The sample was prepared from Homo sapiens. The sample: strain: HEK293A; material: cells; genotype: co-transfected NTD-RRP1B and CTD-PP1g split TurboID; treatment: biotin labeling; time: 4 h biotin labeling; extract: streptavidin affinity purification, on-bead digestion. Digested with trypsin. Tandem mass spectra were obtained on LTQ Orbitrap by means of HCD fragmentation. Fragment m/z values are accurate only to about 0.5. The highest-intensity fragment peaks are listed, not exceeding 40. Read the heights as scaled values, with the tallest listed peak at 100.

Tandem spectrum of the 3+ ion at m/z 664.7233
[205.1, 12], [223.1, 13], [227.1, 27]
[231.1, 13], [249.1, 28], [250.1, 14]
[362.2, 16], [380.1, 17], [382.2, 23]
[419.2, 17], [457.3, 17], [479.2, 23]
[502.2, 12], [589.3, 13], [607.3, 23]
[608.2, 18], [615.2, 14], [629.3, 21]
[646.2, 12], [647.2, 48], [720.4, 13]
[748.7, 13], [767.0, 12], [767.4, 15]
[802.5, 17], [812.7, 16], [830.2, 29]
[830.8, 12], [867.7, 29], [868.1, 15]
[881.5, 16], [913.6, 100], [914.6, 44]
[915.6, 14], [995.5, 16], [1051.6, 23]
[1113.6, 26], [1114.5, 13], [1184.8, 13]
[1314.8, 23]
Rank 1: LLYAFAEATVPKVTVITR (90%)
PTMs: none; Elemental formula: C94H154N22O25; Theoretical neutral mass: 1991.1455 Da; Precursor error: +1.3 ppm; Share of listed intensity explained: 32%; Bond coverage: 5 of 17; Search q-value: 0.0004; Protein: Propionyl-CoA carboxylase beta chain, mitochondrial (PCCB, P05166); Position in protein: 415-432; Protein's organism: Homo sapiens; Measured neutral mass: 1991.148 Da
Ion assignments: {"b(2)": 227.1, "a(3)": 362.2, "y(8)++": 457.3, "y(5)": 589.3, "y(8)": 913.6, "y(8) iso1": 914.6, "y(10)": 1113.6, "y(10) iso1": 1114.5, "y(11)": 1184.8}